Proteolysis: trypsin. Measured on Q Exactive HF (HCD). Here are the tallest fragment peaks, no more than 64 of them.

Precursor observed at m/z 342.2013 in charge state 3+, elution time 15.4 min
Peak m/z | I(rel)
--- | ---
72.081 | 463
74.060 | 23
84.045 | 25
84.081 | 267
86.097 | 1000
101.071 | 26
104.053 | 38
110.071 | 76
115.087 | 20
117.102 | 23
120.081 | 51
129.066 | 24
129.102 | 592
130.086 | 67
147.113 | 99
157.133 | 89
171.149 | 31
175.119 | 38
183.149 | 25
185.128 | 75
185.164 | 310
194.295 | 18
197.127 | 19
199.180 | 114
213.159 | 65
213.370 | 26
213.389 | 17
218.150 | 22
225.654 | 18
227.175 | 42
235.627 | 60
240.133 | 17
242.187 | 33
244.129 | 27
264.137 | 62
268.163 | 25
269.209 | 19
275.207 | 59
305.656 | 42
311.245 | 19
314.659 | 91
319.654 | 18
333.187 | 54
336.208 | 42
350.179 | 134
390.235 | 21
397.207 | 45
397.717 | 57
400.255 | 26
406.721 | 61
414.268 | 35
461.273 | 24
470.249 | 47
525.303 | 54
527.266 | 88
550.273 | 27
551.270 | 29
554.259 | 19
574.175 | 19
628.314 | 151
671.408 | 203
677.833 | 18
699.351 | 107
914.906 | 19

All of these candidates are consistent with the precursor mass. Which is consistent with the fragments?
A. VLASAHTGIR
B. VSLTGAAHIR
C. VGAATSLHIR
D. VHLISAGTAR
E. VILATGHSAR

(E)
Matched b and y ions by option: 3 for A, 1 for B, 1 for C, 1 for D and 12 for E.

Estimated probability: 99%
Assignments: 175.12 (y1), 333.19 (y3), 470.25 (y4), 235.63 (y4++), 527.27 (y5), 264.14 (y5++), 628.31 (y6), 314.66 (y6++), 699.35 (y7), 350.18 (y7++), 406.72 (y8++), 213.16 (b2), 305.66 (y6-H2O++), 397.72 (y8-H2O++), 185.16 (a2), 157.13 (LA-CO internal), 185.13 (LA internal), 199.18 (IL-CO internal), 227.18 (IL internal), 72.08 (Imm-V), 74.06 (Imm-T), 86.10 (Imm-L/I), 110.07 (Imm-H)